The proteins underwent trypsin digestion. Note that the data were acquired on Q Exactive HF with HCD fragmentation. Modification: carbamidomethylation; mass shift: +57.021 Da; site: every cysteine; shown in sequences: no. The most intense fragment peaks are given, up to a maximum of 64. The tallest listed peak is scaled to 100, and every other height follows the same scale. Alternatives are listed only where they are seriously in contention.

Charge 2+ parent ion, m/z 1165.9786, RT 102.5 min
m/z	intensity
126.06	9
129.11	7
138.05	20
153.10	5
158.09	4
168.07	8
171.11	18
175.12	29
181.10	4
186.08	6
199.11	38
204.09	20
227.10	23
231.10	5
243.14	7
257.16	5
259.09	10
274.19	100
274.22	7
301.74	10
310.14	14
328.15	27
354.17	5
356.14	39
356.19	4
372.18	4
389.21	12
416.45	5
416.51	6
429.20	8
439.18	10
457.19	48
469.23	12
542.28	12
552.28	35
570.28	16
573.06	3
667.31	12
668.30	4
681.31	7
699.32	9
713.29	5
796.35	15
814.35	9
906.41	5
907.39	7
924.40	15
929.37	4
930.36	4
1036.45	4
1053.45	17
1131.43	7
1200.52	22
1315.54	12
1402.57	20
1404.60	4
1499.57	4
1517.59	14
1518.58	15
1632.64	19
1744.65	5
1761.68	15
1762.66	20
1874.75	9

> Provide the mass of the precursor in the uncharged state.
2329.943 Da, i.e. (m/z − 1.00728) × 2.

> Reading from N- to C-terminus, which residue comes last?
That is arginine (R).

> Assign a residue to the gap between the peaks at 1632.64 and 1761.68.
The two peaks differ by 129.04; this matches glutamate (E), residue mass 129.04.

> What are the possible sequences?
TPEELEDDSDFEQEDYDVR
Assignment confidence: 99%

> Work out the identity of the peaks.
  158.09 y1-NH3
  171.11 a2
  175.12 y1
  181.10 b2-H2O
  199.11 b2
  227.10 internal PE
  231.10 internal EE-CO
  243.14 internal EL
  257.16 y2-NH3
  259.09 internal EE
  274.19 y2
  310.14 b3-H2O
  328.15 b3
  354.17 internal EEL-H2O
  356.14 internal PEE
  372.18 internal EEL
  389.21 y3
  429.20 a4
  439.18 b4-H2O
  457.19 b4
  469.23 internal PEEL
  542.28 a5
  552.28 y4
  570.28 b5
  667.31 y5
  681.31 b6-H2O
  699.32 b6
  713.29 internal PEELED
  796.35 y6
  814.35 b7
  906.41 y7-H2O
  907.39 y7-NH3
  924.40 y7
  929.37 b8
  1053.45 y8
  1131.43 b10
  1200.52 y9
  1315.54 y10
  1402.57 y11
  1499.57 y12-H2O
  1517.59 y12
  1518.58 b13-NH3
  1632.64 y13
  1744.65 y14-NH3
  1761.68 y14
  1762.66 b15-NH3
  1874.75 y15

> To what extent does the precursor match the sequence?
By calculation the m/z is 1165.9746, which means an error of +3.4 ppm.

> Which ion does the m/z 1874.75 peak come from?
The peak at m/z 1874.75 is the ion y15, which here means the last 15 residues (LEDDSDFEQEDYDVR), charge 1+.

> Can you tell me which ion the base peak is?
m/z 274.19 corresponds to y2, i.e. the last 2 residues (VR), charge 1+.

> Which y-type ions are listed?
y1, y2, y3, y4, y5, y6, y7, y8, y9, y10, y11, y12, y13, y14 and y15.